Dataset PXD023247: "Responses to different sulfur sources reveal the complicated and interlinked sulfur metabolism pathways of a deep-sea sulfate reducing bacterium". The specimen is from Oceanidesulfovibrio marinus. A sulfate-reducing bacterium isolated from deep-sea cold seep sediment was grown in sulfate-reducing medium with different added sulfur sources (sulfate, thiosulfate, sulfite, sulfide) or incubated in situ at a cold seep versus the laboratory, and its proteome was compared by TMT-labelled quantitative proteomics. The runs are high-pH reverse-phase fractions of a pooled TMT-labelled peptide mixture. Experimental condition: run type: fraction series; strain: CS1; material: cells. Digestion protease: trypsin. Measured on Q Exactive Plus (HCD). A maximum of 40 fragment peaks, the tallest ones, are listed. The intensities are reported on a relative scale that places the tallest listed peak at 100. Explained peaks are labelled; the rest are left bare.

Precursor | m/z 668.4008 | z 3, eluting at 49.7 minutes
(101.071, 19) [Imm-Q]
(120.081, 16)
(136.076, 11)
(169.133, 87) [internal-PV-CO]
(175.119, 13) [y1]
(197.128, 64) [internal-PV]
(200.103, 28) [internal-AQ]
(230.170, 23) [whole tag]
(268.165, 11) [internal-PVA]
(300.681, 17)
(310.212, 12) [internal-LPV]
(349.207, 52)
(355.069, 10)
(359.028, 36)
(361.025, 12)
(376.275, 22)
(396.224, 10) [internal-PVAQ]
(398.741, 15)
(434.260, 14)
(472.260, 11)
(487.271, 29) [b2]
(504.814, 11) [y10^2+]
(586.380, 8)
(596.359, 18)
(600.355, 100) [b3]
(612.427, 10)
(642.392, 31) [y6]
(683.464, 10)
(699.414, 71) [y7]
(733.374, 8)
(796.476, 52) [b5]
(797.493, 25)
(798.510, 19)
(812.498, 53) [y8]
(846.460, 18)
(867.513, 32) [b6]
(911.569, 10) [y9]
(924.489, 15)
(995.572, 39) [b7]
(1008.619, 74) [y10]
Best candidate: (tmt)-QELPVAQPVLGPSGLLR
Probability correct: 99%
Modified residues: a TMT 6/10/11-plex tag on the N-terminus
Molecular formula: C88[13C]4H156N23[15N]O25
Cleavages seen: 10 of 16
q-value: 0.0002
Neutral mass: 2002.181 Da